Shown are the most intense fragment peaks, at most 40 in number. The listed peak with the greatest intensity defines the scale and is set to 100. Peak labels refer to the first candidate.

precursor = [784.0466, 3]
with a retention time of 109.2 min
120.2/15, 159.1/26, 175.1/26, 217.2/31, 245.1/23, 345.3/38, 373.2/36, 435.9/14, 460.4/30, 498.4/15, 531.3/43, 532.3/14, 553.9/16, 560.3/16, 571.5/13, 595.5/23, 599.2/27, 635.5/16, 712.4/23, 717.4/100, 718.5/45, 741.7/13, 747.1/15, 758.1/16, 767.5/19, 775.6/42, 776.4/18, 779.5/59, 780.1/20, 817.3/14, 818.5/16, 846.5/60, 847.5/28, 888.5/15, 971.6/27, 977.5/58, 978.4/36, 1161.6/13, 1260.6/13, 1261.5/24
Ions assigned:
imm F: 120.2
imm W: 159.1
y1: 175.1
a2: 217.2
b2: 245.1
y3: 345.3
b3: 373.2
y4: 460.4
y5: 531.3
y5 isotope: 532.3
b11++: 595.5
b5: 599.2
b6: 712.4
y6: 717.4
y6 isotope: 718.5
y14-H2O++: 767.5
b15++: 817.3
y7: 846.5
y7 isotope: 847.5
b9: 971.6
y8: 977.5
y8 isotope: 978.4
y10: 1161.6
b12: 1260.6
Best match: MLQPELSGDFAALMEWADAVR [0.99]
PTMs: none
Formula: C104H160N26O32S2
Theoretical neutral mass: 2349.1133 Da
Bonds covered: 14 of 20
Neutral mass: 2349.118 Da

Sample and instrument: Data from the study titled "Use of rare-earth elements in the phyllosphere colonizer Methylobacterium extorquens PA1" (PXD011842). Species sampled: Methylorubrum extorquens PA1. Experimental condition: strain: PA1; material: bacterial cells; setting: in planta (Arabidopsis thaliana phyllosphere). Enzyme used for proteolysis: trypsin. The measurements used Orbitrap Fusion as the mass spectrometer and HCD for fragmentation. Low-resolution MS/MS; allow 0.5 m/z on fragment masses.